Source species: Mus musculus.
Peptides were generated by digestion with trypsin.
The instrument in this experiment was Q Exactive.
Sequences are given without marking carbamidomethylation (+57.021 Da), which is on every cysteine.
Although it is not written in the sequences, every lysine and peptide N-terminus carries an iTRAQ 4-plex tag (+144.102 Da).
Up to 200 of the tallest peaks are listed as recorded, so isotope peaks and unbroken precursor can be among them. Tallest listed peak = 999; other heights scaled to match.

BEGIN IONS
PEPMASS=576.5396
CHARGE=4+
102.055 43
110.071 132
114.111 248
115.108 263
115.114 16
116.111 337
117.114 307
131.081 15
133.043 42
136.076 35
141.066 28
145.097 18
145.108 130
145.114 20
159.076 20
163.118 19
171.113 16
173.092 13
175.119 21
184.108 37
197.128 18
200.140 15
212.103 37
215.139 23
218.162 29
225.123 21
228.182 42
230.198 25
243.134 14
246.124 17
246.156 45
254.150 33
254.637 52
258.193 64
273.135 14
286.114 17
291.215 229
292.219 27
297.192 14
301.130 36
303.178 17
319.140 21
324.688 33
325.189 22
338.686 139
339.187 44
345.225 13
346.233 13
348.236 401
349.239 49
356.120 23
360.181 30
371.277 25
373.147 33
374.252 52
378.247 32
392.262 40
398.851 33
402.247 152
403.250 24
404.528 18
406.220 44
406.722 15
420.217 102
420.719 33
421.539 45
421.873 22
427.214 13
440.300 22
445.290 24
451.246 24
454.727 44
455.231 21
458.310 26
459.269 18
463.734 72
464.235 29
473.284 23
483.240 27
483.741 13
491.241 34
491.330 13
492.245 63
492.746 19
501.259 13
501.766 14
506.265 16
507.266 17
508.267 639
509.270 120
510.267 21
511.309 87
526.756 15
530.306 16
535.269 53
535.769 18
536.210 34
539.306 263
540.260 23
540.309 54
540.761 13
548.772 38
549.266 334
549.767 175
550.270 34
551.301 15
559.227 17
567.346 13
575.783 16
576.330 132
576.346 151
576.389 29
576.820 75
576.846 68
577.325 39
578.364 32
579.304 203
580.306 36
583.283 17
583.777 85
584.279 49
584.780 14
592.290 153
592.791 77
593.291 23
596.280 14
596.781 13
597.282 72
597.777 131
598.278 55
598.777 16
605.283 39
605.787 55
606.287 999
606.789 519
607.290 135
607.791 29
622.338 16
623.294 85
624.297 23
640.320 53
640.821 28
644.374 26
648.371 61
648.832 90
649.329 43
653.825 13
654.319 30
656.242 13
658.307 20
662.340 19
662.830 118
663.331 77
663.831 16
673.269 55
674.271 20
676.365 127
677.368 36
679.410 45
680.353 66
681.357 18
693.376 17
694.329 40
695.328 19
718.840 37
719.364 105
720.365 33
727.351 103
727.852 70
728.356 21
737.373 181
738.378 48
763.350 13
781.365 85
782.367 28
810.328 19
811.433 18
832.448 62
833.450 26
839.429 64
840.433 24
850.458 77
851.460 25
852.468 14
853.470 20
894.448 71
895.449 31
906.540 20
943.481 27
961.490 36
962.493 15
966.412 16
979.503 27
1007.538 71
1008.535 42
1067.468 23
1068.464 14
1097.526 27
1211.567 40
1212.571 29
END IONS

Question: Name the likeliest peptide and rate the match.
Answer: TGVHHYSGNNIELGTACGK 99%

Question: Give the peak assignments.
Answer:
m/z 102.055: imm. E
m/z 110.071: imm. H
m/z 114.111: tag reporter
m/z 115.108: tag reporter
m/z 115.114: tag reporter
m/z 116.111: tag reporter
m/z 117.114: tag reporter
m/z 131.081: internal GT-CO
m/z 133.043: imm. C(cam)
m/z 136.076: imm. Y
m/z 141.066: internal GT-H2O
m/z 145.097: internal TA-CO
m/z 145.108: cleaved tag
m/z 159.076: internal GT
m/z 171.113: internal LG
m/z 173.092: internal TA
m/z 215.139: internal IE-CO
m/z 218.162: a1
m/z 225.123: internal IE-H2O
m/z 243.134: internal IE
m/z 246.124: y3-NH3++
m/z 246.156: b1
m/z 254.637: y3++
m/z 273.135: internal HY-CO
m/z 286.114: internal GNN
m/z 291.215: y1
m/z 292.219: y1 isotope
m/z 301.130: internal HY
m/z 303.178: b2
m/z 338.686: b5++
m/z 339.187: b5++ isotope
m/z 348.236: y2
m/z 349.239: y2 isotope
m/z 360.181: y6-H2O++
m/z 373.147: internal SGNN
m/z 374.252: a3
m/z 402.247: b3
m/z 403.250: b3 isotope
m/z 404.528: b10+++
m/z 420.217: b6++
m/z 420.719: b6++ isotope
m/z 454.727: b7-H2O++
m/z 455.231: b7-H2O++ isotope
m/z 463.734: b7++
m/z 464.235: b7++ isotope
m/z 483.240: b8-H2O++
m/z 483.741: b8-H2O++ isotope
m/z 491.241: y3-NH3
m/z 492.245: b8++
m/z 492.746: b8++ isotope
m/z 508.267: y3
m/z 509.270: y3 isotope
m/z 511.309: a4
m/z 539.306: b4
m/z 540.260: b9-H2O++
m/z 540.309: b4 isotope
m/z 540.761: b9-H2O++ isotope
m/z 549.266: b9++
m/z 549.767: b9++ isotope
m/z 550.270: b9++ 2nd isotope
m/z 579.304: y4
m/z 580.306: y4 isotope
m/z 597.282: b10-H2O++
m/z 597.777: b10-NH3++
m/z 598.278: b10-NH3++ isotope
m/z 598.777: b10-NH3++ 2nd isotope
m/z 606.287: b10++
m/z 606.789: b10++ isotope
m/z 607.290: b10++ 2nd isotope
m/z 607.791: b10++ 3rd isotope
m/z 648.371: a5
m/z 653.825: b11-H2O++
m/z 654.319: b11-NH3++
m/z 662.340: y5-H2O
m/z 662.830: b11++
m/z 663.331: b11++ isotope
m/z 663.831: b11++ 2nd isotope
m/z 676.365: b5
m/z 677.368: b5 isotope
m/z 680.353: y5
m/z 681.357: y5 isotope
m/z 718.840: b12-NH3++
m/z 719.364: y6-H2O
m/z 720.365: y6-H2O isotope
m/z 727.351: b12++
m/z 727.852: b12++ isotope
m/z 728.356: b12++ 2nd isotope
m/z 737.373: y6
m/z 738.378: y6 isotope
m/z 811.433: a6
m/z 832.448: y7-H2O
m/z 833.450: y7-H2O isotope
m/z 839.429: b6
m/z 840.433: b6 isotope
m/z 850.458: y7
m/z 851.460: y7 isotope
m/z 852.468: y7 2nd isotope
m/z 961.490: y8-H2O
m/z 962.493: y8-H2O isotope
m/z 979.503: y8
m/z 1097.526: b9
m/z 1211.567: b10
m/z 1212.571: b10 isotope

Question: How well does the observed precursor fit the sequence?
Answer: Error -3.3 ppm vs. calculated m/z 576.5415.

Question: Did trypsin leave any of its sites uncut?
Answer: Zero.

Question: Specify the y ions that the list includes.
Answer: y1, y2, y3, y4, y5, y6, y7 and y8.